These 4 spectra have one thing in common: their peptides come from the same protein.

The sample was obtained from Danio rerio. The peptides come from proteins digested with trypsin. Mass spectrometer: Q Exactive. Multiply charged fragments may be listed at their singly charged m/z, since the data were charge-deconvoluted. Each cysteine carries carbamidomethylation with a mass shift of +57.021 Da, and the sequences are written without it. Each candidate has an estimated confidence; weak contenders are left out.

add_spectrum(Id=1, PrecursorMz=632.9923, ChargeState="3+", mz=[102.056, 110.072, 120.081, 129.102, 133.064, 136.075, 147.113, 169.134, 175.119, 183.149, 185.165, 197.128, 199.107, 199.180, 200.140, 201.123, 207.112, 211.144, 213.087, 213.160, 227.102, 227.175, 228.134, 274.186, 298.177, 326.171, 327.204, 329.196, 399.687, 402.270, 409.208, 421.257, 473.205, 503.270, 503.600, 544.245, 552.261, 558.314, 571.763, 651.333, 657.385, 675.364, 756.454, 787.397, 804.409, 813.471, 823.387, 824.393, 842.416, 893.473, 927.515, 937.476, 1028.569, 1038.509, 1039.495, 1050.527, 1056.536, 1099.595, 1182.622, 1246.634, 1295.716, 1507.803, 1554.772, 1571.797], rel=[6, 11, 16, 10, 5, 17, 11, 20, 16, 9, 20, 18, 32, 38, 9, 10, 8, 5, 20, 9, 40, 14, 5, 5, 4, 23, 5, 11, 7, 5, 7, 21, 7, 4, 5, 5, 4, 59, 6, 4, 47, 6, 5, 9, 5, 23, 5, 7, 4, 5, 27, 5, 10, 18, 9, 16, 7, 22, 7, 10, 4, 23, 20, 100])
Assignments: immonium E 102.056, immonium H 110.072, immonium F 120.081, a(2) 169.134, y(1) 175.119, b(2) 197.128, int(PE-CO) 199.107, int(PD) 213.087, int(PE) 227.102, y(2) 274.186, a(3) 298.177, b(3) 326.171, y(5)++ 329.196, y(3) 421.257, int(PDIM[Oxidation]) 473.205, int(PDIM[Oxidation]A) 544.245, y(4) 558.314, b(6) 651.333, y(5) 657.385, y(6) 756.454, y(7) 813.471, y(15)-NH3++ 842.416, y(8) 927.515, y(9) 1028.569, y(10) 1099.595, y(11) 1246.634, y(12)-CH4SO 1295.716, y(14)-CH4SO 1507.803, y(14)-NH3 1554.772, y(14) 1571.797
Interpretation: VPEPDIM[Oxidation]ATNGVVHFVR
Confidence in the match: 0.99

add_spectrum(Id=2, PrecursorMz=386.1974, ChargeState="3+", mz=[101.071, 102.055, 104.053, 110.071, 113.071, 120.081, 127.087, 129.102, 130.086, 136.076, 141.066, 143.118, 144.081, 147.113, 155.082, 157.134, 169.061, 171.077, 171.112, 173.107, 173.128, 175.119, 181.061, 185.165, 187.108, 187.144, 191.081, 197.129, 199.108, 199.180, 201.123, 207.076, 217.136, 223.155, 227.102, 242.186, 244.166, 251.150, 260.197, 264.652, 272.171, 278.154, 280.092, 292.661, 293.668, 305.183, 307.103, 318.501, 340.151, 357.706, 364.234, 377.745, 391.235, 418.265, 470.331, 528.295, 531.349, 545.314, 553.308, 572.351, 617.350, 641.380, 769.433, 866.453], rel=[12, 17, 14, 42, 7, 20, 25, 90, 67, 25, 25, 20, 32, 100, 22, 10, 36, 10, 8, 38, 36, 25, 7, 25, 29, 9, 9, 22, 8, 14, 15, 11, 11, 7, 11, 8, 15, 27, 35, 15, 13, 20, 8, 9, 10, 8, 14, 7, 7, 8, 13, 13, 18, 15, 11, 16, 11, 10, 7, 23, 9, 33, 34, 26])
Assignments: a(1) 102.055, immonium M 104.053, immonium H 110.071, y(1)-H2O 129.102, y(1)-NH3 130.086, y(1) 147.113, b(2)-H2O 169.061, y(4)++ 264.652, y(2) 278.154, int(LHL) 364.234, y(3) 391.235, y(4) 528.295, y(5) 641.380, y(7) 769.433, y(8)-NH3 866.453
Interpretation: EGSNGALHLMK
Confidence in the match: 0.99

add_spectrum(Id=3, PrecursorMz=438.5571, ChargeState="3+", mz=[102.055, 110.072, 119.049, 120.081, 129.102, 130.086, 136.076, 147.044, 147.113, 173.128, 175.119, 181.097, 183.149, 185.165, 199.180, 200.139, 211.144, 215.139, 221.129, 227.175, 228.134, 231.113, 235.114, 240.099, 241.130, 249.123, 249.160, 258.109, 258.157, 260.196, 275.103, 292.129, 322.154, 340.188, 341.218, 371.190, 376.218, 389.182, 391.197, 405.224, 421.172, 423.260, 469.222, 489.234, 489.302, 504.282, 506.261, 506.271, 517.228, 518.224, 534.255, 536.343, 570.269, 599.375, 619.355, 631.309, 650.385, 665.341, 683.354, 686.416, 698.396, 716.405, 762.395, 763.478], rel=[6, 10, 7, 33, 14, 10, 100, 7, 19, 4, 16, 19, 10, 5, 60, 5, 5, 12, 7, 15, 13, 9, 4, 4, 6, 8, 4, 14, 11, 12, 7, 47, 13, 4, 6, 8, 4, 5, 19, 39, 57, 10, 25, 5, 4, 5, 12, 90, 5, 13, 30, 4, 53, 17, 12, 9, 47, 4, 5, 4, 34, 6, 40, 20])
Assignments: immonium E 102.055, immonium F 120.081, immonium Y 136.076, y(1) 175.119, int(IP-CO) 183.149, int(IP) 211.144, int(LT) 215.139, int(TF-CO) 221.129, int(TF-H2O) 231.113, y(3)++ 235.114, int(QE-H2O) 240.099, int(TF) 249.123, int(QE) 258.109, y(2)-CH4SO 258.157, b(2)-NH3 275.103, b(2) 292.129, y(2) 322.154, int(EIP) 340.188, int(QEI) 371.190, y(3)-CH4SO 405.224, b(3) 421.172, y(3) 469.222, a(4) 506.261, y(4)-CH4SO 506.271, b(4)-NH3 517.228, b(4) 534.255, y(4) 570.269, y(5)-CH4SO 619.355, b(5) 631.309, y(5)-H2O 665.341, y(5) 683.354, y(6)-CH4SO 716.405, y(6)-H2O 762.395
Interpretation: YQEIPLTFM[Oxidation]R
Confidence in the match: 0.99

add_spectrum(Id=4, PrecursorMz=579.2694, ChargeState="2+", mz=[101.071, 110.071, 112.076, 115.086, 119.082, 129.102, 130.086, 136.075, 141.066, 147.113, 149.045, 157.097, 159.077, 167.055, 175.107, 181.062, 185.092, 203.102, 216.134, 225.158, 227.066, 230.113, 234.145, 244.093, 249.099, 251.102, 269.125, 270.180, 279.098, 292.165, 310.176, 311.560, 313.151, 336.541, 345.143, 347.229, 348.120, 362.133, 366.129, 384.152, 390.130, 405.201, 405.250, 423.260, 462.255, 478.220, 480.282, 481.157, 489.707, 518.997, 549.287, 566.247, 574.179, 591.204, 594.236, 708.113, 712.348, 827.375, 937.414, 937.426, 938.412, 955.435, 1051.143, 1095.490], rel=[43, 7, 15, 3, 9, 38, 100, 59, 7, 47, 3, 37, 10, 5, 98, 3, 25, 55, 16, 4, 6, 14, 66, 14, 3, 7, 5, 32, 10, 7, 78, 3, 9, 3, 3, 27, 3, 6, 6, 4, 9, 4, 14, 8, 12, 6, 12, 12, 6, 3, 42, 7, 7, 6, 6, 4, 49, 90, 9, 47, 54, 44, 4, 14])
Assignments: immonium Q 101.071, y(1)-H2O 129.102, y(1)-NH3 130.086, immonium Y 136.075, y(1) 147.113, a(2) 175.107, b(2)-H2O 185.092, b(2) 203.102, y(2)-H2O 216.134, int(TQ) 230.113, y(2) 234.145, int(QD) 244.093, int(YS) 251.102, int(DY) 279.098, b(3)-H2O 313.151, y(3) 347.229, int(DYS-H2O) 348.120, int(DYS) 366.129, y(4) 462.255, y(8)++ 478.220, int(DYSD) 481.157, y(5) 549.287, y(6) 712.348, y(7) 827.375, y(8)-H2O 937.426, y(8)-NH3 938.412, y(8) 955.435
Interpretation: TTQDYSDISK
Confidence in the match: 0.99

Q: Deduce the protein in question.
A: Periostin (postnb, A0A0R4IS83).

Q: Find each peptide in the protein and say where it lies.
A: TTQDYSDISK (112-121), EGSNGALHLMK (479-489), VPEPDIMATNGVVHFVR (609-625), YQEIPLTFMR (661-670).

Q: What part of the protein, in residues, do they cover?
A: Covered residues: 48/797 (6%).